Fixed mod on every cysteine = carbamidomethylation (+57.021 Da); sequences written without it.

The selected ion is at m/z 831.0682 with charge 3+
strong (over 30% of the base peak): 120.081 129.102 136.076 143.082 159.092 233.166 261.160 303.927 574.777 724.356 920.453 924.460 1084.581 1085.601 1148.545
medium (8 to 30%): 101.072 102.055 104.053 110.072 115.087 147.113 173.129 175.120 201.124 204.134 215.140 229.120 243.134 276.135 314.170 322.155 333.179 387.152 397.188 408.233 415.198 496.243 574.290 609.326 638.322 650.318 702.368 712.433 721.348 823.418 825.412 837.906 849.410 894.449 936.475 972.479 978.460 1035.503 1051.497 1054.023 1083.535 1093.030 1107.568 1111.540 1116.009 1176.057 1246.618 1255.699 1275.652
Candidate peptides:
- FLFVDKNFMNSPMAQADW(+31.99)VAK (0.40)
- another sequence or form (0.60)
Observed mass: 2490.183 Da
Fragment assignments:
101.07,immonium Q
104.05,immonium M
120.08,immonium F
129.10,y(1)-H2O+
147.11,y(1)+
159.09,immonium W
201.12,y(2)-NH3+
233.17,a(2)+
261.16,b(2)+
408.23,b(3)+
574.78,y(10)++
650.32,y(5)+
721.35,y(6)+
849.41,y(7)+
920.45,y(8)+
1051.50,y(9)+
1116.01,y(19)++
1148.55,y(10)+

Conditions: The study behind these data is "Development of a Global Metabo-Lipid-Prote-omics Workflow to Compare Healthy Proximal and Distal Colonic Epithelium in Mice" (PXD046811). The analysed material came from Mus musculus. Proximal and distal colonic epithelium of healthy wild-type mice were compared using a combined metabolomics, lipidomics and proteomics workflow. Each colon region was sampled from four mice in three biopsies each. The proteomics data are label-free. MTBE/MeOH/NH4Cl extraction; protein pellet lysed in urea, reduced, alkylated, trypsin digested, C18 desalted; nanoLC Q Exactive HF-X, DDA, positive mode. The sample: genotype: wild type; health: healthy. The enzyme used for digestion was trypsin. MS/MS on Q Exactive HF-X, fragmentation by HCD.